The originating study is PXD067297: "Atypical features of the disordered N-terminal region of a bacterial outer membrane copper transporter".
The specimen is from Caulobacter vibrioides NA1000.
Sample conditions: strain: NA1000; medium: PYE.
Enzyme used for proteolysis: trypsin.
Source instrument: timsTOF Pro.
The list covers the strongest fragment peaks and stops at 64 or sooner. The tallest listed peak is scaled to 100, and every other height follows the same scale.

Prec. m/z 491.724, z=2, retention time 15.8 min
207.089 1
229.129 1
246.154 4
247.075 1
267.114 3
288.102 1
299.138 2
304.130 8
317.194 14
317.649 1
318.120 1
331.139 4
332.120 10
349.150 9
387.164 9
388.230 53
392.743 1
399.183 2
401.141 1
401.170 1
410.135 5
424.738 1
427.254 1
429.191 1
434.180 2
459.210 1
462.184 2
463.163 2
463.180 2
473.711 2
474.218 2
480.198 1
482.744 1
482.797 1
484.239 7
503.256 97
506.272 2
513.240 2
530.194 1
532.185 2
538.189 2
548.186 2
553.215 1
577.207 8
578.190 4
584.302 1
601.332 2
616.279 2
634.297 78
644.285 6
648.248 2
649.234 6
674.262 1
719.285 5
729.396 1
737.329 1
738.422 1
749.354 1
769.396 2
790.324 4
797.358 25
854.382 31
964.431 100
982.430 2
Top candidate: QGYMDAAAR (confidence 99%)
Mods: none | Elemental formula: C40H63N13O14S | Intensity explained: 67% | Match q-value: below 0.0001 | Observed mass: 981.433 Da | Residues the ladder does not order: A8-R9
Fragment ions:
207.089 1 ?
229.129 1 y2-NH3
246.154 4 y2
247.075 1 internal MD
267.114 3 ?
288.102 1 ?
299.138 2 ?
304.130 8 ?
317.194 14 y3
317.649 1 y6^2
318.120 1 ?
331.139 4 b3-H2O
332.120 10 b3-NH3
349.150 9 b3
387.164 9 ?
388.230 53 y4
392.743 1 ?
399.183 2 y7^2
401.141 1 ?
401.170 1 ?
410.135 5 internal YMD
424.738 1 ?
427.254 1 ?
429.191 1 ?
434.180 2 ?
459.210 1 ?
462.184 2 b4-H2O
463.163 2 b4-NH3
463.180 2 ?
473.711 2 ?
474.218 2 ?
480.198 1 ?
482.744 1 ?
482.797 1 ?
484.239 7 ?
503.256 97 y5
506.272 2 ?
513.240 2 ?
530.194 1 ?
532.185 2 ?
538.189 2 ?
548.186 2 ?
553.215 1 ?
577.207 8 b5-H2O
578.190 4 b5-NH3
584.302 1 ?
601.332 2 ?
616.279 2 y6-H2O
634.297 78 y6
644.285 6 ?
648.248 2 b6-H2O
649.234 6 b6-NH3
674.262 1 ?
719.285 5 b7-H2O
729.396 1 ?
737.329 1 ?
738.422 1 ?
749.354 1 ?
769.396 2 ?
790.324 4 b8-H2O
797.358 25 y7
854.382 31 y8
964.431 100 ?
982.430 2 ?